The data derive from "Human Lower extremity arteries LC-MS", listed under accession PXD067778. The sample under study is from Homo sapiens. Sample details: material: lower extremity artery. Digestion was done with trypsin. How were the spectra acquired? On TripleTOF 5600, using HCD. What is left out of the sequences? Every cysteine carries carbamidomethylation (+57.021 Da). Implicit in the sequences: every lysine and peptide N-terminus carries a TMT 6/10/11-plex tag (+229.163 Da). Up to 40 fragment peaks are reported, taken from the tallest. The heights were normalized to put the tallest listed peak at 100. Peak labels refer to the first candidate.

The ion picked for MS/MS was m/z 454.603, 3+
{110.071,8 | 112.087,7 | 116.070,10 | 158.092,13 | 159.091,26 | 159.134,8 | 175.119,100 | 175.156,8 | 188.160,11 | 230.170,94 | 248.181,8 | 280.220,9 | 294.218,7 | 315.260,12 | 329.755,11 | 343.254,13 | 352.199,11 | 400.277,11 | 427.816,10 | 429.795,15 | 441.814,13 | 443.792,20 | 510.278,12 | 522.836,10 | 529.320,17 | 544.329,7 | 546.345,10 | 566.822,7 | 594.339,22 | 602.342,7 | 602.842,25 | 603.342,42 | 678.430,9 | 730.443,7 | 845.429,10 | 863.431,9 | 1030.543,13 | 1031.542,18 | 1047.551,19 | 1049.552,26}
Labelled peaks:
- imm(R-NH3), 112.09
- y1-NH3, 158.09
- imm(W), 159.09
- y1, 175.12
- intact tag, 230.17
- a1, 315.26
- b1, 343.25
- b2, 400.28
- b4^2+, 443.79
- y6^2+, 510.28
- b3, 529.32
- internal-GEK, 544.33
Proposed sequence: IGEKWDR
Estimated probability: 0.99
Modifications: only the fixed ones
Molecular formula: C56[13C]8H102N14[15N]2O16
Calculated monoisotopic mass: 1360.7869 Da
Explained intensity: 48%
From protein: Fibronectin (FN1, P02751)
Precursor neutral mass: 1360.787 Da